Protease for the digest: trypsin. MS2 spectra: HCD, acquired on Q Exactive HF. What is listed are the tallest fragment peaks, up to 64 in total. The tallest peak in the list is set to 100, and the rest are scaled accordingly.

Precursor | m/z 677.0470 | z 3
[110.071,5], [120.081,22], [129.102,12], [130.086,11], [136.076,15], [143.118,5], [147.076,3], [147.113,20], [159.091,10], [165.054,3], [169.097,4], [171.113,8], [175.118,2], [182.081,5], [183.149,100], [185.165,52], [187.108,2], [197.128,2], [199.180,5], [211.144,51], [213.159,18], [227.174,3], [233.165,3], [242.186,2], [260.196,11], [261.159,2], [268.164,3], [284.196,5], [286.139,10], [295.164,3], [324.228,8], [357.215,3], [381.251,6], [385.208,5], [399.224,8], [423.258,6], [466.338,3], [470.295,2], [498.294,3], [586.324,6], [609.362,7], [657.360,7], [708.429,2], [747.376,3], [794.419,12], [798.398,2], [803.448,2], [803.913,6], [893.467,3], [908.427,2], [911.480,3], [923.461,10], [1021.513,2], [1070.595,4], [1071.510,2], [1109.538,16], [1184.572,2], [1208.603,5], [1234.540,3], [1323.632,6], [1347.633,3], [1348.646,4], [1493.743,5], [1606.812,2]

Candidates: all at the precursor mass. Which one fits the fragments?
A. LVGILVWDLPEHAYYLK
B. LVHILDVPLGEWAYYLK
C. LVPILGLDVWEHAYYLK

C, which is LVPILGLDVWEHAYYLK.

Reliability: good
Peak assignments: 147.113 = y1 +K | 260.196 = y2 +L | 423.258 = y3 +Y | 586.324 = y4 +Y | 657.360 = y5 +A | 794.419 = y6 +H | 923.461 = y7 +E | 1109.538 = y8 +W | 1208.603 = y9 +V | 1323.632 = y10 +D | 1493.743 = y12 +GL | 747.376 = y12 2+ | 1606.812 = y13 +L | 803.913 = y13 2+ | 213.159 = b2 +LV | 129.102 = y1-H2O | 130.086 = y1-NH3 | 242.186 = y2-H2O | 185.165 = a2 | 284.196 = int. ILG | 286.139 = int. GLD | 324.228 = int. PIL | 381.251 = int. PILG | 385.208 = int. GLDV | 399.224 = int. LGLD | 609.362 = int. PILGLD | 110.071 = H immonium | 136.076 = Y immonium | 159.091 = W immonium